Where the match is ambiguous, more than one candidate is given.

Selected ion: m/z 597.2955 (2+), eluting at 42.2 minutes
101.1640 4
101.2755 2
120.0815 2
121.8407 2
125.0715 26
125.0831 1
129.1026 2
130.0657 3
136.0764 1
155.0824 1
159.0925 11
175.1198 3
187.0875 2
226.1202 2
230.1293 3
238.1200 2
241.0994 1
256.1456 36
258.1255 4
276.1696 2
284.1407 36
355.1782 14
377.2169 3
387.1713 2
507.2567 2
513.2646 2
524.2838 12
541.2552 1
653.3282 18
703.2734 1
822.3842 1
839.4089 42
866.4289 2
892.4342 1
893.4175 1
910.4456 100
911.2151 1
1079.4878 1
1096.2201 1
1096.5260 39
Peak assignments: 175.1198 is y1 +R, 276.1696 is y2 +T, 377.2169 is y3 +T, 524.2838 is y4 +F, 653.3282 is y5 +E, 839.4089 is y6 +W, 910.4456 is y7 +A, 1096.5260 is y8 +W, 284.1407 is b2 +PW, 355.1782 is b3 +A, 541.2552 is b4 +W, 507.2567 is y4-NH3, 822.3842 is y6-NH3, 892.4342 is y7-H2O, 893.4175 is y7-NH3, 256.1456 is a2, 513.2646 is a4, 230.1293 is int. WA-CO, 258.1255 is int. WA, 387.1713 is int. AWE, 120.0815 is imm(F), 159.0925 is imm(W)
Best match: PWAWEFTTR (99%)
Modified residues: none; Chemical formula: C58H76N14O14; Precursor error: +8.3 ppm; Explained intensity: 86%; Cleavages seen: 8 of 8; Precursor neutral mass: 1192.576 Da; Specificity: one end was not made by the enzyme; Residues the ladder does not order: none

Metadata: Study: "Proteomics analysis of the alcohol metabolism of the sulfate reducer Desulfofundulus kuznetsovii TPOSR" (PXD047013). The sample was prepared from Desulfofundulus sp. TPOSR. Sample conditions: strain: TPOSR (DSM 110707); genome: GCF_011393055.1; material: cells; treatment: lactate (20 mM) as electron donor; time: mid-exponential phase. Proteins were cut into peptides with trypsin. Acquisition details: instrument Orbitrap Exploris 480, fragmentation HCD.